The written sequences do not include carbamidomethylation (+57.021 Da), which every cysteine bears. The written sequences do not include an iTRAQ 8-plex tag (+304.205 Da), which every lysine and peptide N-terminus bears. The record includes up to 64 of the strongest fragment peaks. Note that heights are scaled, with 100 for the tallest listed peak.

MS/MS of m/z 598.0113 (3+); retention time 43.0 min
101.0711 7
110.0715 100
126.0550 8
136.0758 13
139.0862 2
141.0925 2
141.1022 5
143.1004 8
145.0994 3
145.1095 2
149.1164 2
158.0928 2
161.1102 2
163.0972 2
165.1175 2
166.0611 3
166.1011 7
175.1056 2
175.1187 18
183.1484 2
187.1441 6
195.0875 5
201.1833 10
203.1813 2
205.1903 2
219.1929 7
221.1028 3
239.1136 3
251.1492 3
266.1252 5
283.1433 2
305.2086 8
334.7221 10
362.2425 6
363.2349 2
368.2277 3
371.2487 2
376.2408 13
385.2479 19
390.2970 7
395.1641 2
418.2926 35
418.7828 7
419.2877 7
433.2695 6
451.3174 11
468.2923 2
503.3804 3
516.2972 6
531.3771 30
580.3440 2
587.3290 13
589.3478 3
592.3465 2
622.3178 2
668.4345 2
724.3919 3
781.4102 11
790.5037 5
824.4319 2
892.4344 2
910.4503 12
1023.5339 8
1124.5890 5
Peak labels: y1 +R (175.1187), y4 +MPI (516.2972), y5 +A (587.3290), y6 +H (724.3919), y7 +G (781.4102), y8 +E (910.4503), y9 +L (1023.5339), y10 +T (1124.5890), b1 +L (418.2926), b2 +L (531.3771), b3 +H (668.4345), b3^2 (334.7221), b4^2 +T (385.2479), y1-NH3 (158.0928), y3-NH3 (368.2277), y8-H2O (892.4344), y11-H2O^2 (622.3178), b4-H2O^2 (376.2408), a1 (390.2970), a2 (503.3804), int. GH (195.0875), int. HT-H2O (221.1028), int. HT (239.1136), int. LH (251.1492), int. GHA (266.1252), int. EGHA (395.1641), Imm-H (110.0715), tag ion (305.2086)
Suggested sequence: LLHTLEGHAMPIR
Confidence: near certain
Cleavages seen: 10 of 12
Measured neutral mass: 1791.012 Da

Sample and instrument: Proteolysis: trypsin. Measurements were performed with Q Exactive as the instrument.